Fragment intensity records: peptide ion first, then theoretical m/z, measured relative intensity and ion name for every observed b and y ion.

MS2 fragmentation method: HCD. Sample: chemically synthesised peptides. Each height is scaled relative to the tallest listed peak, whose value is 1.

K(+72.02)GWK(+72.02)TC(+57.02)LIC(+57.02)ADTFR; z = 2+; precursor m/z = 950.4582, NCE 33
175.12 0.23 = y1
258.14 0.55 = b2
322.19 0.08 = y2
423.24 0.49 = y3
444.22 1.00 = b3
538.26 0.16 = y4
578.27 0.03 = y9++
609.30 0.19 = y5
644.34 0.26 = b4
745.39 0.06 = b5
1291.62 0.05 = b9

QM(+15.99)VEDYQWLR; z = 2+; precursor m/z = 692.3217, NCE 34
175.12 0.72 = y1
276.10 0.19 = b2
288.20 0.26 = y2
474.28 0.37 = y3
602.34 0.27 = y4
765.40 0.81 = y5
880.43 0.69 = y6
1009.47 0.98 = y7
1108.54 1.00 = y8

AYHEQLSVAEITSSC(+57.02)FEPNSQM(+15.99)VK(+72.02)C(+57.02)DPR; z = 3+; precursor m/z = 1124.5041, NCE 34
175.12 0.13 = y1
272.17 1.00 = y2
372.17 0.15 = b3
501.21 0.06 = b4
629.27 0.06 = b5
742.35 0.05 = b6
829.38 0.02 = b7
838.88 0.01 = b15++
848.38 0.01 = y13++
928.45 0.01 = b8
999.49 0.01 = b9
1128.53 0.02 = b10

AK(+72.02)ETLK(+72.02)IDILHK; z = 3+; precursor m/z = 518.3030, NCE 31
147.11 0.41 = y1
255.67 0.06 = y4++
272.16 0.60 = b2
284.17 0.66 = y2
313.19 0.04 = y5++
369.73 0.11 = y6++
397.26 0.25 = y3
401.20 0.27 = b3
408.23 0.14 = b6++
469.79 0.21 = y7++
502.25 0.34 = b4
510.34 0.37 = y4
576.85 0.05 = y9++
615.33 0.43 = b5
625.37 1.00 = y5
641.37 0.11 = y10++
738.45 0.92 = y6
741.43 0.06 = y11++
815.45 0.14 = b6
928.53 0.01 = b7
938.57 0.33 = y7
1043.56 0.02 = b8
1051.65 0.06 = y8
1152.70 0.03 = y9

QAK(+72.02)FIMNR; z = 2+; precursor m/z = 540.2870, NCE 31
175.12 0.49 = y1
200.10 0.17 = b2
267.15 0.04 = y4++
289.16 0.18 = y2
340.68 0.02 = y5++
400.22 0.16 = b3
420.20 0.65 = y3
440.74 0.08 = y6++
533.29 0.74 = y4
680.35 1.00 = y5
791.41 0.02 = b6
880.47 0.35 = y6
951.51 0.16 = y7

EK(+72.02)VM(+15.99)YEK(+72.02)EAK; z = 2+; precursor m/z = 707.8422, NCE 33
147.11 0.27 = y1
218.15 0.33 = y2
330.17 0.71 = b2
347.19 0.20 = y3
420.21 0.02 = y6++
429.23 0.16 = b3
493.73 0.06 = y7++
543.26 0.09 = y8++
547.31 0.50 = y4
576.27 0.07 = b4
643.32 0.05 = y9++
676.35 0.47 = y5
739.33 0.05 = b5
839.41 1.00 = y6
868.38 0.05 = b6
986.45 0.90 = y7
1068.49 0.03 = b7
1085.52 0.72 = y8

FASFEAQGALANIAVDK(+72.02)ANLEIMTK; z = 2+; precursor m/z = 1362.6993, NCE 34
147.11 0.30 = y1
219.11 0.29 = b2
248.16 0.44 = y2
306.14 0.28 = b3
379.20 0.93 = y3
492.29 0.76 = y4
621.33 0.55 = y5
734.41 0.32 = y6
848.45 0.53 = y7
909.41 0.26 = b9
919.49 0.59 = y8
1022.49 0.24 = b10
1119.61 0.58 = y9
1234.63 1.00 = y10
1333.70 0.36 = y11
1404.74 0.65 = y12
1517.82 0.35 = y13
1631.87 0.35 = y14
1702.90 0.31 = y15

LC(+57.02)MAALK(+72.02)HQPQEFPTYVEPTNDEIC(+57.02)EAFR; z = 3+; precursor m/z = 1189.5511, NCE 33
175.12 1.00 = y1
322.19 0.23 = y2
393.22 0.63 = y3
522.27 0.22 = y4